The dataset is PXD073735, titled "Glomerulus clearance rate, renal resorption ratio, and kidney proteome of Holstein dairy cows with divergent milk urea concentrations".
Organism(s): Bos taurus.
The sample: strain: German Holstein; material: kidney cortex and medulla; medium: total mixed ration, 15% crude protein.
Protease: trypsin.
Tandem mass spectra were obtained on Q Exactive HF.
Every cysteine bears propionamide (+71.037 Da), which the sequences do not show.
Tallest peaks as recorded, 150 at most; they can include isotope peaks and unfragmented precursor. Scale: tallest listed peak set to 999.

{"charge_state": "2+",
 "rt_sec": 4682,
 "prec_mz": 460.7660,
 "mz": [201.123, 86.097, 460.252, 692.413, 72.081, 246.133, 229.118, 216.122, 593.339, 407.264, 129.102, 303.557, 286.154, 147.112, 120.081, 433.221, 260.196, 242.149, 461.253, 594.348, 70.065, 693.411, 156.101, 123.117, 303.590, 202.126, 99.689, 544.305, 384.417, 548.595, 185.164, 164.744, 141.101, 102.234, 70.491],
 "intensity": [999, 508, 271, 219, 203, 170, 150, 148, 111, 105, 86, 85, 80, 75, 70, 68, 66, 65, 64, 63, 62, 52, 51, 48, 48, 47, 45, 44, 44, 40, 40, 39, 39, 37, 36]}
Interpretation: DIVWFLK
Posterior probability: 99%
Modified residues: none
Molecular formula: C47H69N9O10
Theoretical neutral mass: 919.5167 Da
Precursor error: +0.8 ppm
Cleavages seen: 5 of 6
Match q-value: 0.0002
Neutral mass: 919.517 Da
Order taken from the database: D1-I2
Matched peaks: imm. V at 72.081; imm. L/I at 86.097; imm. F at 120.081; y1-18 at 129.102; y1 at 147.112; a2 at 201.123; a2 M+1 at 202.126; b2 at 229.118; y2 at 260.196; int(VW) at 286.154; y3 at 407.264; int(VWF) at 433.221; y4 at 593.339; y4 M+1 at 594.348; y5 at 692.413; y5 M+1 at 693.411